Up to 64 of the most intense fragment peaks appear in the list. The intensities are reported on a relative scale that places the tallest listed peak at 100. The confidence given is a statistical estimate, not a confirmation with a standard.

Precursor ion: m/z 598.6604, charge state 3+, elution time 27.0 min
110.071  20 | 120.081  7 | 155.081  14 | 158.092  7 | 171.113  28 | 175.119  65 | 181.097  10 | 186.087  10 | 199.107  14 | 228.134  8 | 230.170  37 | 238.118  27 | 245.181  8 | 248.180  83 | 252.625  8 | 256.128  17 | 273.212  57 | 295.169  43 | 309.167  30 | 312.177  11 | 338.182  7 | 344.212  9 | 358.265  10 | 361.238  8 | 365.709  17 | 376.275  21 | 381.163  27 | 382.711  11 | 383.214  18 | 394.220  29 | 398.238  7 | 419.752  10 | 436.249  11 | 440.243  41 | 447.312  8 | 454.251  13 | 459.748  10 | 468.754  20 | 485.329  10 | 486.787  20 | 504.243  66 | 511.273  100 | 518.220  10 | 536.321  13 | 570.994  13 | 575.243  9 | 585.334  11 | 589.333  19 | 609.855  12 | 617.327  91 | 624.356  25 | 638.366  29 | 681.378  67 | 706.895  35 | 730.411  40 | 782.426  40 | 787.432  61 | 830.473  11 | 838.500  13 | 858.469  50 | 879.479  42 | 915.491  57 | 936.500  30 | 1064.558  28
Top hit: [TMT6plex]-NC[Carbamidomethyl]IIGAGPTGLGAAHR (prob. 99%)
Theoretical neutral mass: 1792.9569 Da
Precursor mass error: +1.4 ppm
Intensity explained: 65%
Precursor neutral mass: 1792.959 Da
Order not fixed by the main ion series: none
Peak labels:
110.071,immonium H
155.081,internal GP
158.092,y_1-NH3
171.113,internal IG
175.119,y_1
181.097,internal PT-H2O
186.087,internal GAG
199.107,internal PT
228.134,internal GLG
230.170,cleaved tag
238.118,internal GPT-H2O
256.128,internal GPT
312.177,y_2
344.212,b_1
382.711,y_8-H2O^2+
383.214,y_3
440.243,y_9^2+
454.251,y_4
459.748,y_10-H2O^2+
468.754,y_10^2+
504.243,b_2
511.273,y_5
617.327,b_3
624.356,y_6
681.378,y_7
730.411,b_4
782.426,y_8
787.432,b_5
830.473,a_6
858.469,b_6
879.479,y_9
915.491,b_7
936.500,y_10
1064.558,y_12

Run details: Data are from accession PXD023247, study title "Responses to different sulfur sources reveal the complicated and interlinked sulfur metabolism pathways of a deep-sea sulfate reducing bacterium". Sample origin: Oceanidesulfovibrio marinus. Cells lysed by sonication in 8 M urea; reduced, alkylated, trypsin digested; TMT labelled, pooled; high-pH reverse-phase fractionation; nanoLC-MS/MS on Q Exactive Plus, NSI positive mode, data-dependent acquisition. Sample details: run type: fraction series; strain: CS1; material: cells. Proteolysis was carried out with trypsin. Measured on Q Exactive Plus (HCD).